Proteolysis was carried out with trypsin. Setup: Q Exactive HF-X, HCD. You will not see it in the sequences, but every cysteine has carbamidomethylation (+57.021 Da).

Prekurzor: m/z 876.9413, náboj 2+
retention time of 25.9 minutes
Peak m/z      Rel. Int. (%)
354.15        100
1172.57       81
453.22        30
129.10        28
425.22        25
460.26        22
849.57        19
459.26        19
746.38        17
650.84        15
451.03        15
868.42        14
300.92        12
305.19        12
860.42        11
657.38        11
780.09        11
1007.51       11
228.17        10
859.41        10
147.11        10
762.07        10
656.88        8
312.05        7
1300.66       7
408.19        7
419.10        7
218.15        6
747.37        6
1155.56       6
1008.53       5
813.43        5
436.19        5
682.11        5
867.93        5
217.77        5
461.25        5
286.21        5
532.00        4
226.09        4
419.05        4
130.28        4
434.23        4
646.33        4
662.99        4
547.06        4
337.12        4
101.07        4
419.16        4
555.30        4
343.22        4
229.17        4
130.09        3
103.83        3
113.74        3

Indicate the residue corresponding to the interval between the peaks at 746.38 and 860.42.
Gap: 114.04 | Match: asparagine (N) | Residue mass: 114.04

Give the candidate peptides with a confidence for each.
(pyro)-QNQVKPSQNPTNESAK [99%]

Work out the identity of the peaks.
101.07	immonium Q
129.10	y1-H2O
130.09	y1-NH3
147.11	y1
218.15	y2
226.09	b2
228.17	int VK
305.19	y3
337.12	b3-NH3
354.15	b3
425.22	a4
434.23	y4
436.19	b4-NH3
453.22	b4
650.84	y12(2+)
746.38	y7
860.42	y8
867.93	p-H2O(2+)
868.42	p-NH3(2+)
1007.51	b9
1155.56	y11-NH3
1172.57	y11
1300.66	y12

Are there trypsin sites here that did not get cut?
None present.

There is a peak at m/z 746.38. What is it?
m/z: 746.38 | Ion: y7 | Description: the last 7 residues (PTNESAK), charge 1+

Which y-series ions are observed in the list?
y1, y2, y3, y4, y7, y8, y11 and y12.

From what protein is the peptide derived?
DNA replication protein DnaD (CKN69_10385, A0A2R8A0C7, Carnobacterium divergens), residues 208 to 223.